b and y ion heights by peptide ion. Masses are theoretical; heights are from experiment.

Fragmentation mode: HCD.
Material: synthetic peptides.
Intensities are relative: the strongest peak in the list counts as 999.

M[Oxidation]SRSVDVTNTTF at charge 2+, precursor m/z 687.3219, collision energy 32
166.086/250 <y1>,267.134/490 <y2>,346.655/80 <b6^2+>
368.182/40 <y3>,391.176/20 <b3>,396.189/100 <b7^2+>
446.713/160 <b8^2+>,478.208/30 <b4>,482.225/20 <y4>
503.735/60 <b9^2+>,554.259/170 <b10^2+>,577.276/130 <b5>
692.303/999 <b6>,791.372/889 <b7>,892.419/699 <b8>
1006.462/500 <b9>,1107.510/160 <b10>

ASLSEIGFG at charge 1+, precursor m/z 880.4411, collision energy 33
159.076/260 <b2>,223.108/739 <y2>,272.160/440 <b3>
280.129/320 <y3>,359.193/579 <b4>,393.213/360 <y4>
488.235/999 <b5>,601.319/160 <b6>,658.341/140 <b7>

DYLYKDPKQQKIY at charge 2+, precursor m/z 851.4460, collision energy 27
279.098/482 <b2>,295.165/34 <y2>,392.182/551 <b3>
423.260/103 <y3>,551.319/69 <y4>,555.245/103 <b4>
574.327/34 <y9^2+>,655.859/138 <y10^2+>,679.377/34 <y5>
683.340/69 <b5>,704.367/551 <b11^2+>,712.401/138 <y11^2+>
760.909/999 <b12^2+>,793.932/138 <y12^2+>,798.367/655 <b6>
904.525/551 <y7>,1019.552/138 <y8>,1023.515/34 <b8>
1147.647/103 <y9>,1151.573/34 <b9>,1279.632/69 <b10>
1310.710/69 <y10>

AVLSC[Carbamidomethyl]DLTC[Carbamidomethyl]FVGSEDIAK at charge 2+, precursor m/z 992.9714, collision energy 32
147.113/160 <y1>,171.113/539 <b2>,218.150/240 <y2>
284.197/210 <b3>,331.234/120 <y3>,371.229/140 <b4>
446.261/210 <y4>,531.260/20 <b5>,575.304/90 <y5>
646.286/90 <b6>,662.336/160 <y6>,719.357/999 <y7>
759.371/50 <b7>,807.861/40 <y14^2+>,818.425/310 <y8>
860.418/30 <b8>,965.494/310 <y9>,1125.525/500 <y10>
1226.572/619 <y11>,1339.656/160 <y12>,1454.683/210 <y13>
1614.714/200 <y14>,1701.746/180 <y15>,1814.830/30 <y16>

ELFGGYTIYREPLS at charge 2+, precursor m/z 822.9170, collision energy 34
219.134/70 <y2>,243.134/719 <b2>,316.187/230 <y3>
390.202/40 <b3>,447.224/50 <b4>,601.330/330 <y5>
764.394/789 <y6>,877.478/440 <y7>,978.525/969 <y8>
1141.589/260 <y9>,1198.610/440 <y10>,1200.605/90 <b10>
1255.632/999 <y11>,1329.647/90 <b11>,1402.700/649 <y12>

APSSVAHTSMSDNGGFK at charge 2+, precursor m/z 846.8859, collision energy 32
147.113/260 <y1>,169.097/200 <b2>,256.129/200 <b3>
294.181/250 <y2>,343.161/170 <b4>,351.203/180 <y3>
408.224/290 <y4>,442.230/290 <b5>,513.267/230 <b6>
522.267/579 <y5>,590.756/300 <y11^2+>,626.275/170 <y12^2+>
637.294/130 <y6>,650.326/320 <b7>,671.788/90 <b14^2+>
675.809/80 <y13^2+>,700.299/50 <b15^2+>,719.325/170 <y14^2+>
724.326/280 <y7>,751.373/210 <b8>,762.841/130 <y15^2+>
811.367/549 <y16^2+>,855.367/220 <y8>,942.399/689 <y9>
1043.446/969 <y10>,1056.478/40 <b11>,1171.505/200 <b12>
1180.505/999 <y11>,1251.542/889 <y12>,1285.548/70 <b13>
1350.611/120 <y13>,1399.591/180 <b15>,1437.643/80 <y14>
1524.675/260 <y15>,1546.659/60 <b16>